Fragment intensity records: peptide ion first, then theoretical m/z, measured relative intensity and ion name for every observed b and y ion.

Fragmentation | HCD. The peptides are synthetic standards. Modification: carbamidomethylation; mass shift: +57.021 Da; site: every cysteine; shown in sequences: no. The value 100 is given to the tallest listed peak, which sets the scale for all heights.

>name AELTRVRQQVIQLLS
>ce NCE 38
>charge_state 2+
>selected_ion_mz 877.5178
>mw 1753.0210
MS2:
201.087;36.0% "b2"
219.134;11.0% "y2"
314.171;10.0% "b3"
413.748;8.0% "b7++"
415.219;6.0% "b4"
460.277;3.0% "y4"
477.778;24.0% "b8++"
541.807;19.0% "b9++"
571.320;12.0% "b5"
591.341;22.0% "b10++"
647.883;25.0% "b11++"
670.388;7.0% "b6"
711.912;100.0% "b12++"
720.936;4.0% "y12++"
768.454;46.0% "b13++"
777.478;36.0% "y13++"
824.996;29.0% "b14++"
826.489;6.0% "b7"
1084.647;4.0% "y9"
1183.716;9.0% "y10"
1294.759;3.0% "b11"
1422.818;2.0% "b12"
//

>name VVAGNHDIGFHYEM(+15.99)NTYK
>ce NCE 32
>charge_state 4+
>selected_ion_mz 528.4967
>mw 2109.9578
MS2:
147.113;20.0% "y1"
199.144;33.0% "b2"
270.181;1.0% "b3"
310.176;13.0% "y2"
411.224;3.0% "y3"
482.708;2.0% "y7++"
525.267;6.0% "y4"
551.237;16.0% "y8++"
557.580;13.0% "y13+++"
595.595;7.0% "y14+++"
614.602;15.0% "y15+++"
624.771;1.0% "y9++"
638.281;100.0% "y16+++"
653.282;5.0% "y10++"
671.304;24.0% "y17+++"
672.302;11.0% "y5"
709.824;11.0% "y11++"
767.338;11.0% "y12++"
801.345;10.0% "y6"
835.867;7.0% "y13++"
892.888;2.0% "y14++"
901.402;5.0% "b16++"
921.399;5.0% "y15++"
956.918;2.0% "y16++"
964.408;16.0% "y7"
1101.467;2.0% "y8"
//

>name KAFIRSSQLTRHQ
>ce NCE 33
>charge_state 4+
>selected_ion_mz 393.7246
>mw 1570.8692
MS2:
147.076;100.0% "y1"
200.139;5.6% "b2"
220.622;2.8% "y3++"
271.146;8.3% "y4++"
284.135;19.4% "y2"
327.688;8.3% "y5++"
347.208;1.4% "b3"
378.221;6.9% "b10+++"
391.717;2.8% "y6++"
395.732;75.0% "b7++"
409.230;4.2% "y10+++"
430.254;4.2% "b11+++"
440.236;22.2% "y3"
458.253;23.6% "y11+++"
459.761;41.7% "b8++"
478.749;4.2% "y8++"
481.932;52.8% "y12+++"
516.303;2.8% "b9++"
541.284;75.0% "y4"
556.800;12.5% "y9++"
566.827;9.7% "b10++"
613.342;65.3% "y10++"
644.878;6.9% "b11++"
654.368;27.8% "y5"
686.876;36.1% "y11++"
782.427;2.8% "y6"
918.516;2.8% "b8"
1132.647;1.4% "b10"
//

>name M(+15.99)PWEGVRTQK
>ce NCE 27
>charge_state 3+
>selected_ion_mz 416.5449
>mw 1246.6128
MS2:
147.113;14.0% "y1"
245.095;3.0% "b2"
344.709;32.0% "y6++"
376.219;3.0% "y3"
409.230;100.0% "y7++"
431.175;3.0% "b3"
502.270;45.0% "y8++"
532.320;4.0% "y4"
550.796;96.0% "y9++"
617.239;2.0% "b5"
631.389;1.0% "y5"
688.410;18.0% "y6"
817.453;26.0% "y7"
1003.532;7.0% "y8"
//

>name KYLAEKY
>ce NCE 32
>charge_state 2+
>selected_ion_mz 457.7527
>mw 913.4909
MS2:
182.081;89.5% "y1"
292.166;26.3% "b2"
310.176;100.0% "y2"
405.250;21.1% "b3"
439.219;36.9% "y3"
476.287;26.3% "b4"
510.256;47.4% "y4"
605.329;57.9% "b5"
623.340;73.7% "y5"
733.424;21.1% "b6"
786.403;68.4% "y6"
//

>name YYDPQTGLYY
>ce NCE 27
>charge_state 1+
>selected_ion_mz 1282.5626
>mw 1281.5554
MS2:
327.134;2.0% "b2"
345.145;8.0% "y2"
442.161;13.0% "b3"
539.214;3.0% "b4"
616.298;10.0% "y5"
667.272;19.0% "b5"
744.356;3.0% "y6"
768.320;30.0% "b6"
825.341;26.0% "b7"
841.409;96.0% "y7"
938.425;100.0% "b8"
956.436;10.0% "y8"
1101.489;43.0% "b9"
//

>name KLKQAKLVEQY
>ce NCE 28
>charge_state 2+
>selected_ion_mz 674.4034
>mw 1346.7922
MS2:
182.081;30.0% "y1"
242.186;20.0% "b2"
310.140;30.0% "y2"
370.281;15.0% "b3"
439.182;10.0% "y3"
455.316;5.0% "b8++"
498.340;5.0% "b4"
519.837;20.0% "b9++"
553.814;25.0% "y9++"
583.866;100.0% "b10++"
610.356;15.0% "y10++"
651.335;5.0% "y5"
697.472;15.0% "b6"
779.430;15.0% "y6"
810.556;20.0% "b7"
850.467;20.0% "y7"
909.624;60.0% "b8"
978.525;20.0% "y8"
1038.667;50.0% "b9"
1106.620;30.0% "y9"
1219.704;10.0% "y10"
//

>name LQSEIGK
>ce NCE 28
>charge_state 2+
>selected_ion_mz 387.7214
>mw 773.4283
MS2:
147.113;12.0% "y1"
204.134;30.0% "y2"
242.150;24.0% "b2"
317.218;25.0% "y3"
331.179;3.0% "y6++"
446.261;4.0% "y4"
458.225;3.0% "b4"
533.293;100.0% "y5"
661.352;33.0% "y6"
//

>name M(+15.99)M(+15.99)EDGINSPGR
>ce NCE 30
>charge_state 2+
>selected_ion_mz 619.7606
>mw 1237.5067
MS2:
175.119;8.0% "y1"
232.140;5.0% "y2"
295.078;46.0% "b2"
329.193;58.0% "y3"
416.225;40.0% "y4"
424.121;13.0% "b3"
530.268;81.0% "y5"
539.148;13.0% "b4"
546.243;9.0% "y10++"
596.169;6.0% "b5"
643.352;15.0% "y6"
700.374;57.0% "y7"
709.253;7.0% "b6"
815.401;85.0% "y8"
823.296;4.0% "b7"
910.328;5.0% "b8"
944.443;100.0% "y9"
1091.479;13.0% "y10"
//

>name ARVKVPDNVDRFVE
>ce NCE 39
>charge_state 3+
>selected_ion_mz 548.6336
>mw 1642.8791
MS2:
148.060;22.0% "y1"
228.146;24.0% "b2"
247.129;3.0% "y2"
277.692;36.0% "b5++"
326.219;7.0% "b6++"
327.214;11.0% "b3"
382.701;8.0% "y6++"
383.732;21.0% "b7++"
440.754;8.0% "b8++"
455.309;100.0% "b4"
490.288;17.0% "b9++"
545.762;6.0% "y9++"
547.801;4.0% "b10++"
550.298;42.0% "y4"
554.377;68.0% "b5"
625.852;21.0% "b11++"
665.325;70.0% "y5"
699.386;16.0% "b12++"
764.394;43.0% "y6"
766.457;19.0% "b7"
878.437;62.0% "y7"
993.464;44.0% "y8"
1090.516;25.0% "y9"
1094.595;4.0% "b10"
//

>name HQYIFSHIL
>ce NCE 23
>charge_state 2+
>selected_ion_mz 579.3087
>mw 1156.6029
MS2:
132.102;2.0% "y1"
245.186;9.0% "y2"
266.125;21.0% "b2"
382.245;4.0% "y3"
429.188;3.0% "b3"
457.219;100.0% "b7++"
469.277;4.0% "y4"
510.779;3.0% "y8++"
513.761;81.0% "b8++"
542.272;5.0% "b4"
616.345;7.0% "y5"
689.341;4.0% "b5"
729.429;4.0% "y6"
776.373;12.0% "b6"
892.493;23.0% "y7"
913.432;17.0% "b7"
1020.551;11.0% "y8"
//

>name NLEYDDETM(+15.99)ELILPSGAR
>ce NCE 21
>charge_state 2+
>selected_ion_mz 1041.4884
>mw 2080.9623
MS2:
228.134;10.0% "b2"
303.178;5.0% "y3"
357.177;7.5% "b3"
487.262;100.0% "y5"
520.240;5.0% "b4"
600.346;62.5% "y6"
635.267;2.5% "b5"
713.430;12.5% "y7"
826.515;5.0% "y8"
863.404;10.0% "y15++"
879.337;2.5% "b7"
927.925;5.0% "y16++"
955.557;5.0% "y9"
1102.593;5.0% "y10"
1203.640;7.5% "y11"
1256.462;5.0% "b10"
1332.683;2.5% "y12"
1369.546;10.0% "b11"
1447.710;5.0% "y13"
1482.630;27.5% "b12"
1562.737;7.5% "y14"
1595.714;27.5% "b13"
1725.800;10.0% "y15"
//